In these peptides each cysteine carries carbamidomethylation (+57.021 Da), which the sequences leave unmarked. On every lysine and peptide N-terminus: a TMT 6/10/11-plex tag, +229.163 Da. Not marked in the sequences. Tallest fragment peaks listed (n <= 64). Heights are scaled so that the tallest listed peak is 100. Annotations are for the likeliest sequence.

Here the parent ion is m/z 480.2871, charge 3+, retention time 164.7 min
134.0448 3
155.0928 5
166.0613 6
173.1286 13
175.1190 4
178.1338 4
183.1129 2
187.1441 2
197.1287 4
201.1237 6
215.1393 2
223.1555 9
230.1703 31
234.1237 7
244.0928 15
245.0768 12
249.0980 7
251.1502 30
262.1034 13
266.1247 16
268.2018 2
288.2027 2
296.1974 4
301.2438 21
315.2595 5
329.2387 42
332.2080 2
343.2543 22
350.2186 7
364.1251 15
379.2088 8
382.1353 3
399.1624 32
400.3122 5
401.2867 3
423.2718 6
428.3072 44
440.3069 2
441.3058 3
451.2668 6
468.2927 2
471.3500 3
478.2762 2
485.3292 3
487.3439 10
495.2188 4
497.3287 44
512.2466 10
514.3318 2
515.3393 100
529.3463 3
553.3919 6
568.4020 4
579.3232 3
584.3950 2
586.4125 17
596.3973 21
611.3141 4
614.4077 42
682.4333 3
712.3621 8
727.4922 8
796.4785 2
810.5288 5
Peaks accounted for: y1 at 134.04, int. TV-CO at 173.13, int. TV-H2O at 183.11, int. LT-CO at 187.14, int. LT-H2O at 197.13, int. TV at 201.12, int. LT at 215.14, int. LH-CO at 223.16, tag ion at 230.17, y2-H2O at 244.09, y2-NH3 at 245.08, int. LH at 251.15, y2 at 262.10, int. HQ at 266.12, a1 at 301.24, b1 at 329.24, int. VLH at 350.22, int. LHQ at 379.21, y3-NH3 at 382.14, y3 at 399.16, a2 at 400.31, b2 at 428.31, int. TVLH at 451.27, int. VLHQ at 478.28, a3 at 487.34, y4-NH3 at 495.22, b3-H2O at 497.33, y4 at 512.25, b3 at 515.34, a4 at 586.41, b4-H2O at 596.40, y5 at 611.31, b4 at 614.41, y6 at 712.36, b5 at 727.49, b6-H2O at 810.53
ID: VVSVLTVLHQD
Confidence in the match: very high, 99%
Modifications: only the fixed ones | Mass error: +0.0 ppm | Intensity explained: 82% | Bond coverage: 10 of 10 | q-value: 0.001 | Specificity: one end was not made by the enzyme | Order not fixed by the main ion series: none

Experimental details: The specimen is from Homo sapiens. Experimental condition: material: lung tissue; clinical group: never-smoker lung adenocarcinoma without EGFR or ALK alteration; extract: tryptic peptides, high-pH reversed-phase fraction, global proteome; fraction: 19. Peptides were generated by digestion with trypsin. MS instrument: Q Exactive | fragmentation: HCD.